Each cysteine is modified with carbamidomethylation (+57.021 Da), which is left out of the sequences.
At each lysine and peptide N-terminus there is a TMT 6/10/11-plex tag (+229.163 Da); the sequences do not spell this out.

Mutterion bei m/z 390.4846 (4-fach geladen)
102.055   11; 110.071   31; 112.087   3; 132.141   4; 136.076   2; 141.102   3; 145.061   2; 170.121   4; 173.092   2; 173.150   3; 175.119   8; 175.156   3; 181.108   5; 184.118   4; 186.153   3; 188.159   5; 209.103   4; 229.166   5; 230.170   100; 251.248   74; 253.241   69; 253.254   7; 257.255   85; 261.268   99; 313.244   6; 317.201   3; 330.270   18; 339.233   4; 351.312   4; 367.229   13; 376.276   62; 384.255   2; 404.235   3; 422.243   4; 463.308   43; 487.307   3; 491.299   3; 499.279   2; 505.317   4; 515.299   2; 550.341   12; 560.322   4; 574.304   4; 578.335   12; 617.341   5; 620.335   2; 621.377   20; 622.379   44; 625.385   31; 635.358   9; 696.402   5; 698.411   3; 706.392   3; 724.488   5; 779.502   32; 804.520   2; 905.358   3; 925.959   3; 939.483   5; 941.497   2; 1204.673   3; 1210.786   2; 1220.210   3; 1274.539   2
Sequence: HKEAGDSK, high, 99%
Modifications: only the fixed ones
Chemical formula: C59[13C]12H118N15[15N]3O20
Mass error: +0.6 ppm
Matched intensity: 33%
Bonds covered: 7 of 7
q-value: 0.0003
Organism: Mytilus galloprovincialis
Order not shown by the fragments: none
Annotated peaks: tag ion = 230.170, y(1) = 376.276, y(2) = 463.308, H immonium = 110.071, b(1) = 367.229, y(3) = 578.335, E immonium = 102.055, y(4) = 635.358, y(4)-H2O = 617.341, b(2) = 724.488, a(1) = 339.233, b(1)^2 = 184.118, y(3)-H2O = 560.322, b(5)^2 = 491.299, y(5) = 706.392

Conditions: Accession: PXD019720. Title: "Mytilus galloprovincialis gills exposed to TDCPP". In terms of species, the sample is from Mytilus galloprovincialis. Sample conditions: run type: fraction series; material: gills; mixed conditions: control, solvent control (acetone) and TDCPP 10 µg/L at 7 and 28 days; extract: high pH reversed-phase peptide fraction; fraction: fraction 4. Proteins were proteolysed with trypsin. The spectra were recorded on LTQ Orbitrap Elite.